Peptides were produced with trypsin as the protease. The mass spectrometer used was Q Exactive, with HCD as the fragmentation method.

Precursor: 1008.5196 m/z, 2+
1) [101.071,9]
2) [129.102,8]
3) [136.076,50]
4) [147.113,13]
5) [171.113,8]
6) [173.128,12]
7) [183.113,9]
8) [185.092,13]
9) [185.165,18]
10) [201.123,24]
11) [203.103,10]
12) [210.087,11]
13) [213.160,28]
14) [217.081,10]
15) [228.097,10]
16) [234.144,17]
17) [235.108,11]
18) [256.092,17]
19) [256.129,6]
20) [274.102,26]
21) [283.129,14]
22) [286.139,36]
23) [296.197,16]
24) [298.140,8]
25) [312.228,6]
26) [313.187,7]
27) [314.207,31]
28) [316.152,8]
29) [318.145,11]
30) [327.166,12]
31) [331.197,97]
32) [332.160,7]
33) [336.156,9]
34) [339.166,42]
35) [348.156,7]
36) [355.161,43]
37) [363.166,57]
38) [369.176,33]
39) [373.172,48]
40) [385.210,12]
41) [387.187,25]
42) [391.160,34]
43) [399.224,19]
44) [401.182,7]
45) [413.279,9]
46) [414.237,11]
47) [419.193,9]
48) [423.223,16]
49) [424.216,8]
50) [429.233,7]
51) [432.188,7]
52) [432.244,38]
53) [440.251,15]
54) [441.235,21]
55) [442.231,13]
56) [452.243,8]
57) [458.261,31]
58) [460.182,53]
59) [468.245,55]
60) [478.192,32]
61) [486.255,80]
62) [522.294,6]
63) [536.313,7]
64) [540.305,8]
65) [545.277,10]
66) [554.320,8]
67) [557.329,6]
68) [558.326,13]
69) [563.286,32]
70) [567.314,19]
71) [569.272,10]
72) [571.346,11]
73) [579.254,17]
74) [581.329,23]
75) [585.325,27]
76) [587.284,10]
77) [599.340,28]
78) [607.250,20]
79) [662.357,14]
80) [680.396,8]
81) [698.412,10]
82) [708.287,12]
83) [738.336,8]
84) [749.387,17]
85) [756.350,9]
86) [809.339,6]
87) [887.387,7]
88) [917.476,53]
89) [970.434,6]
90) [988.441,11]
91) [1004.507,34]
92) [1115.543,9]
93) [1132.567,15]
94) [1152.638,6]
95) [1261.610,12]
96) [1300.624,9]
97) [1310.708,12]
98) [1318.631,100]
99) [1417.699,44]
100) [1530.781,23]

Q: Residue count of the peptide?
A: Residue count: 20.

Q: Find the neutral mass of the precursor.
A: Neutral mass: 2015.025 Da; formula: (m/z − 1.00728) × 2.

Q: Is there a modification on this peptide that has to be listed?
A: Nope.

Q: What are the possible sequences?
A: IGDTVLVGEQSPASVMTPSK (99%)

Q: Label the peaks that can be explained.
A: 147.113 y1+ +K; 234.144 y2+ +S; 331.197 y3+ +P; 432.244 y4+ +T; 563.286 y5+ +M; 662.357 y6+ +V; 749.387 y7+ +S; 917.476 y9+ +PA; 1004.507 y10+ +S; 1132.567 y11+ +Q; 1261.610 y12+ +E; 1318.631 y13+ +G; 1417.699 y14+ +V; 1530.781 y15+ +L; 171.113 b2+ +IG; 286.139 b3+ +D; 387.187 b4+ +T; 486.255 b5+ +V; 599.340 b6+ +L; 698.412 b7+ +V; 129.102 y1-H2O+; 313.187 y3-H2O+; 414.237 y4-H2O+; 545.277 y5-H2O+; 1115.543 y11-NH3+; 1300.624 y13-H2O+; 369.176 b4-H2O+; 468.245 b5-H2O+; 581.329 b6-H2O+; 680.396 b7-H2O+; 458.261 a5+; 571.346 a6+; 173.128 int. TV-CO; 183.113 int. TV-H2O; 185.092 int. SP; 185.165 int. VL-CO; 201.123 int. TV; 213.160 int. VL; 217.081 int. DT; 256.092 int. GDT-H2O; 256.129 int. SPA; 274.102 int. GDT; 296.197 int. TVL-H2O; 298.140 int. DTV-H2O; 312.228 int. VLV; 314.207 int. TVL; 316.152 int. DTV; 373.172 int. GDTV; 399.224 int. LVGE; 413.279 int. TVLV; 419.193 int. SVMT; 429.233 int. DTVL; 587.284 int. PASVMT; 101.071 immonium Q

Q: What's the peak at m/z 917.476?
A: The peak at m/z 917.476 is assigned to y9+, which represents the last 9 residues (PASVMTPSK), charge 1+.